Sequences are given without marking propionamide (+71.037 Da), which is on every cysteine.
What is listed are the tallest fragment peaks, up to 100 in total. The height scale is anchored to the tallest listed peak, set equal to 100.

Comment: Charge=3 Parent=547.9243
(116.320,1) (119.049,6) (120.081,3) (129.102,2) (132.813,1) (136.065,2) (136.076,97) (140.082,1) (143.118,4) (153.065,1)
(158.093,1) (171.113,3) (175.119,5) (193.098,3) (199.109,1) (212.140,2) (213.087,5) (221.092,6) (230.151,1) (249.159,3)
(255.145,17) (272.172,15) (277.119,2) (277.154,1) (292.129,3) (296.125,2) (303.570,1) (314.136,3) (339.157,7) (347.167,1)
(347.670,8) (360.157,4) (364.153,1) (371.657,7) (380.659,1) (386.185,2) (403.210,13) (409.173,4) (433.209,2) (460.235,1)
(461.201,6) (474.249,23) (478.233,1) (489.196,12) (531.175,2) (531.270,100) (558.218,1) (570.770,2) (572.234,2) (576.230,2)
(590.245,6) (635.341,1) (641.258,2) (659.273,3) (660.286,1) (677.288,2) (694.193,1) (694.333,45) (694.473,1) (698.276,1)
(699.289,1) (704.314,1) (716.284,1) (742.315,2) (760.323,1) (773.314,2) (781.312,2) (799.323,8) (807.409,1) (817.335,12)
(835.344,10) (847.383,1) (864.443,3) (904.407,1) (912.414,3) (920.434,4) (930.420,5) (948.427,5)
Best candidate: TPDFESTGLYGAMPR
Reliability: 99%
Competing matches: nothing close
Modifications: none
Formula: C72H108N18O24S
Calculated mass: 1640.7505 Da
Neutral mass: 1640.751 Da
Order not shown by the fragments: T1-P2
Peak annotations:
120.081,F immonium
136.076,Y immonium
158.093,y1-NH3
171.113,a2
175.119,y1
193.098,internal YG-CO
199.109,b2
213.087,internal PD
221.092,internal YG
249.159,internal LY-CO
255.145,y2-NH3
272.172,y2
277.119,internal FE
277.154,internal LY
292.129,internal YGA
296.125,b3-H2O
314.136,b3
339.157,y6-NH3^2
347.670,y6^2
360.157,internal PDF
364.153,internal FES
386.185,y3-NH3
403.210,y3
433.209,a4
461.201,b4
474.249,y4
489.196,internal PDFE
531.270,y5
572.234,b5-H2O
576.230,internal PDFES
590.245,b5
659.273,b6-H2O
677.288,b6
694.333,y6
760.323,b7-H2O
807.409,y7
817.335,b8-H2O
835.344,b8
864.443,y8
920.434,a9
930.420,b9-H2O
948.427,b9

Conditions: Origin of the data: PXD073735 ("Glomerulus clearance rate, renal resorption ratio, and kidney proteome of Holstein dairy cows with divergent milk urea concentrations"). Origin (species): Bos taurus. Sample conditions: strain: German Holstein; material: kidney cortex and medulla; medium: total mixed ration, 15% crude protein. Proteolysis: trypsin. Instrument | Q Exactive HF.